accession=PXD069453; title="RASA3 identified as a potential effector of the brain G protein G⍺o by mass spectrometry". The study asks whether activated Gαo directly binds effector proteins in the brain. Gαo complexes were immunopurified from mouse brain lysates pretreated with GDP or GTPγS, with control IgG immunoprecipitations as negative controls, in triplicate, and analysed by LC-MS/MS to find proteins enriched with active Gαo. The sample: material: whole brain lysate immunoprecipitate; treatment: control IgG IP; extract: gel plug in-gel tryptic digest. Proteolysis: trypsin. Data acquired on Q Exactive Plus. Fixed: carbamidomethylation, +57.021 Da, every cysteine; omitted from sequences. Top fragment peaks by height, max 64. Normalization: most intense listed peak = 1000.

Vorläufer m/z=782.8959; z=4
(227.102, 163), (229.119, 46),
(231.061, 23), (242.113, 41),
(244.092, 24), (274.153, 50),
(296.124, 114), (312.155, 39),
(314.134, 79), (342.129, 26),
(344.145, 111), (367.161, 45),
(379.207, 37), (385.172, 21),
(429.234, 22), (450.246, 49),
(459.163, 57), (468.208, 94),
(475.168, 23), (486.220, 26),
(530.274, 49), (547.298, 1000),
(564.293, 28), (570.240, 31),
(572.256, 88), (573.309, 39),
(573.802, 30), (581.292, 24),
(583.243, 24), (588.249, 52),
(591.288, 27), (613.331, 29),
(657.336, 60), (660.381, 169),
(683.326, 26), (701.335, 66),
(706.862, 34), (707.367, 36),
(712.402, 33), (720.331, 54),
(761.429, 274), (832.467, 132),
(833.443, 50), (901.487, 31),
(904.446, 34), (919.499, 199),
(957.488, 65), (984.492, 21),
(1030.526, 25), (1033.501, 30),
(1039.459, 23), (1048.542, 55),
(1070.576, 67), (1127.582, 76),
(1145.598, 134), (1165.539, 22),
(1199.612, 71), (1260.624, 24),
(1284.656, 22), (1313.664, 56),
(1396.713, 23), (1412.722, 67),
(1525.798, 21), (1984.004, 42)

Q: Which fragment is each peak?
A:
379.207 y3 +GFR
450.246 y4 +A
547.298 y5 +P
274.153 y5²⁺
660.381 y6 +L
761.429 y7 +T
832.467 y8 +A
919.499 y9 +S
1048.542 y10 +E
1145.598 y11 +P
573.309 y11²⁺
1260.624 y12 +D
588.249 b5
701.335 b6 +L
957.488 b8 +KQ
1070.576 b9 +L
1199.612 b10 +E
1313.664 b11 +N
657.336 b11²⁺
1412.722 b12 +V
706.862 b12²⁺
1525.798 b13 +L
1984.004 b17
530.274 y5-NH3
901.487 y9-H2O
1030.526 y10-H2O
1127.582 y11-H2O
564.293 y11-H2O²⁺
312.155 b3-H2O
570.240 b5-H2O
683.326 b6-H2O
227.102 int. PE
229.119 int. LD
231.061 int. DD
244.092 int. EN
296.124 int. PES-H2O
314.134 int. PES
342.129 int. DPE
344.145 int. LDD
385.172 int. PESA
475.168 int. SEEE
486.220 int. PESAT
707.367 b12²⁺+i

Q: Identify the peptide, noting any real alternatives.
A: LSEEELKQLENVLDDLDPESATLPAGFR
Confidence in the match: 0.99
Could also be: none

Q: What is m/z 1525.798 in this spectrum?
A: At m/z 1525.798: b13, corresponding to the first 13 residues (LSEEELKQLENVL), charge 1+.